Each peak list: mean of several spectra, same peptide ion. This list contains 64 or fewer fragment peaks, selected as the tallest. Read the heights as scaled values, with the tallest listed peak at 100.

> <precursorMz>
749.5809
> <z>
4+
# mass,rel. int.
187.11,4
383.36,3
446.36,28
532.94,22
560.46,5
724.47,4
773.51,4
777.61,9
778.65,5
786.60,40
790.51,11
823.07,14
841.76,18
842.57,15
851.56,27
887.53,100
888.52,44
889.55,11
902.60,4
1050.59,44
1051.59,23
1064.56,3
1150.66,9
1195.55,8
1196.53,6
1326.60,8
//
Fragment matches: 383.36 a4 | 446.36 y4 | 532.94 b10^2 | 773.51 y7-NH3 | 777.61 b14-H2O^2 | 786.60 b14^2 | 790.51 y7 | 841.76 b16-H2O^2 or b16-NH3^2 | 887.53 y8 | 888.52 y8 iso1 | 1050.59 y9 | 1051.59 y9 iso1 | 1064.56 b10 | 1195.55 b11 | 1196.53 b11 iso1 | 1326.60 b12
Call: DHASQHVSDSMMMNAGFVYPENTPTTK, strong, 90%
Mods: none
Elemental formula: C126H191N35O44S3
Calculated monoisotopic mass: 2994.2946 Da
Explained intensity: 79%
Backbone bonds with an ion: 8 of 26
Order not shown by the fragments: D1-S10, M13-N14, A15-V18, E21-T23, P24-K27

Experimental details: The analysed material came from Zea mays. The peptide ions were fragmented by HCD. MS2 resolution: low (0.5 m/z tolerance).